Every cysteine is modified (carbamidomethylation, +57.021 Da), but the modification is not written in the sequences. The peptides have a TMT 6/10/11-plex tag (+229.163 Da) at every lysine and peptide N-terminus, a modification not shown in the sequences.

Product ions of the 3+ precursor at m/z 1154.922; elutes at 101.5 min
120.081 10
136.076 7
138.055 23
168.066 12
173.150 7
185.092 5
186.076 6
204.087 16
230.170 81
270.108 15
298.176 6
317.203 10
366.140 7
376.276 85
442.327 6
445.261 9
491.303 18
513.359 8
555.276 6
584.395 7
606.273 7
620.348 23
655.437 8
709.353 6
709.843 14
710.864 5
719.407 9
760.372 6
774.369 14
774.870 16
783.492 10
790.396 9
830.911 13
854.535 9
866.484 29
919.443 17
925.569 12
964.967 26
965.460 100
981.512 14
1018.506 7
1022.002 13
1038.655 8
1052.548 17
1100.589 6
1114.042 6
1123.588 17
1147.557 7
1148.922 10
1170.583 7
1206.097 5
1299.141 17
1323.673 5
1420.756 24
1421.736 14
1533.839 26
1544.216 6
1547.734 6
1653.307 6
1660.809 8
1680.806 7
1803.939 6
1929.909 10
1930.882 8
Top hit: SQ(+0.98)CLAEVERDELPGDLPSLAADFVEDK
Confidence in the match: highly likely
Modified residues: deamidation on Q2
Chemical formula: C144[13C]8H242N34[15N]2O53S
Explained intensity: 72%
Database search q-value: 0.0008
From protein: Albumin (ALB, P49822)
Species: Canis lupus
Residues whose order the peaks leave open: Q2-C3, L4-A5, R9-D10, P13-D15, P17-S18
Peak annotations: {"Imm-F": 120.081, "int. PS": 185.092, "tag ion": 230.170, "int. PGD": 270.108, "int. LPS": 298.176, "b1": 317.203, "y1": 376.276, "y2": 491.303, "int. PSLAAD": 555.276, "b3": 606.273, "y3": 620.348, "b10²⁺": 709.843, "y4": 719.407, "b11²⁺": 774.369, "b11²⁺+i": 774.870, "b5": 790.396, "b12²⁺": 830.911, "y5": 866.484, "b6": 919.443, "b15²⁺": 965.460, "y6": 981.512, "b7": 1018.506, "b16²⁺": 1022.002, "y7": 1052.548, "b18²⁺": 1114.042, "y8": 1123.588, "b8": 1147.557, "precursor-H2O³⁺": 1148.922, "b19²⁺": 1170.583, "b20²⁺": 1206.097, "b22²⁺": 1299.141, "y11": 1420.756, "y12": 1533.839, "b11": 1547.734, "b12": 1660.809, "b15": 1929.909}

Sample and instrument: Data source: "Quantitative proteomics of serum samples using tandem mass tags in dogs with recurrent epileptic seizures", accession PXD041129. The biological material was derived from Canis lupus. Recorded for this sample: material: serum. Cleaved with trypsin. Analysis was carried out on Q Exactive.